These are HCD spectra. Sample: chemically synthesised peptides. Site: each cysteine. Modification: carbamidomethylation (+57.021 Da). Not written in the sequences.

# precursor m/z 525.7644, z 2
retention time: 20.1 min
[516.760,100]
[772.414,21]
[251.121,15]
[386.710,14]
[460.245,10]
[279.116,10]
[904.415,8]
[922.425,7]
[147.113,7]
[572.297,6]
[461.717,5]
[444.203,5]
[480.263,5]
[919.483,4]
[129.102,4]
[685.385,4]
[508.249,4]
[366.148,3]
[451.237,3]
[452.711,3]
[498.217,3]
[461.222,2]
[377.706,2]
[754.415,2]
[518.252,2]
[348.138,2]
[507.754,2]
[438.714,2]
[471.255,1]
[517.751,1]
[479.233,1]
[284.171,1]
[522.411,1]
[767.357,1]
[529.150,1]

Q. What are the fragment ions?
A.
mz,ion
147.113,y1
284.171,y2
444.203,y3
572.297,y4
685.385,y5
772.414,y6
386.710,y6++
919.483,y7
460.245,y7++
279.116,b2
366.148,b3
479.233,b4
767.357,b6
904.415,b7
452.711,b7++
129.102,y1-H2O
377.706,y6-H2O++
451.237,y7-H2O++
348.138,b3-H2O
461.222,b4-H2O
251.121,a2
516.760,parent-H2O++

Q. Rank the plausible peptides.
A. MFSLKCHK
Assignment confidence: 0.99
Alternative assignments: none

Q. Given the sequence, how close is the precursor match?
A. The mass error is -0.8 ppm, as the calculated m/z is 525.7648.

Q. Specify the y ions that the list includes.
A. y1, y2, y3, y4, y5, y6 and y7.